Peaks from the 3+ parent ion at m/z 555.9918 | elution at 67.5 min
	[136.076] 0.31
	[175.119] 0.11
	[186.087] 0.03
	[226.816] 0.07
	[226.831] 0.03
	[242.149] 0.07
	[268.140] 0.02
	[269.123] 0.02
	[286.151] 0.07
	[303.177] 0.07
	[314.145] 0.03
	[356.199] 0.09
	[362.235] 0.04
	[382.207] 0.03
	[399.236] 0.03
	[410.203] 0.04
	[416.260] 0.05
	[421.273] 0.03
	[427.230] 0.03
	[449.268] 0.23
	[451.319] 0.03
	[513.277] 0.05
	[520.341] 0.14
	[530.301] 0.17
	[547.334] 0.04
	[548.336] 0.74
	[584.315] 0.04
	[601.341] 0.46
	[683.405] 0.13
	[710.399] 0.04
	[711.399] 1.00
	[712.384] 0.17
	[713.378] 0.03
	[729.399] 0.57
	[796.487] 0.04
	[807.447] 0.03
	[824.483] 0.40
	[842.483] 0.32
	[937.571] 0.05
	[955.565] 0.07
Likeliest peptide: [TMTpro]-GSVYLLQANIQR [99%]
Modifications: a TMTpro tag on the N-terminus
Calculated monoisotopic mass: 1664.9534 Da
Bonds covered: 11 of 11
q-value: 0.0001
Organism: Bdellovibrio bacteriovorus
Precursor neutral mass: 1664.954 Da
What each peak is: 136.076 = immonium Y, 175.119 = y_1, 186.087 = int. AN, 242.149 = int. LQ, 286.151 = y_2-NH3, 303.177 = y_2, 314.145 = int. QAN, 362.235 = b_1, 399.236 = y_3-NH3, 416.260 = y_3, 421.273 = a_2, 427.230 = int. LQAN, 449.268 = b_2, 513.277 = y_4-NH3, 520.341 = a_3, 530.301 = y_4, 548.336 = b_3, 584.315 = y_5-NH3, 601.341 = y_5, 683.405 = a_4, 711.399 = b_4, 729.399 = y_6, 796.487 = a_5, 824.483 = b_5, 842.483 = y_7, 937.571 = b_6, 955.565 = y_8

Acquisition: The biological source of the sample is Bdellovibrio bacteriovorus HD100. Cell pellets boiled in SDS/DTT, SP3 cleanup, trypsin digestion, TMTpro 18-plex labelling with pooled reference, high-pH reversed-phase prefractionation into 9 pools, nano-LC C18 DDA on Orbitrap with HCD. Experimental condition: strain: HD100 and K-12 MG1655; material: cell pellet; genotype: wild type; medium: Ca/HEPES buffer. Protein cleavage by trypsin. The experiment used Orbitrap Fusion Lumos as its mass spectrometer.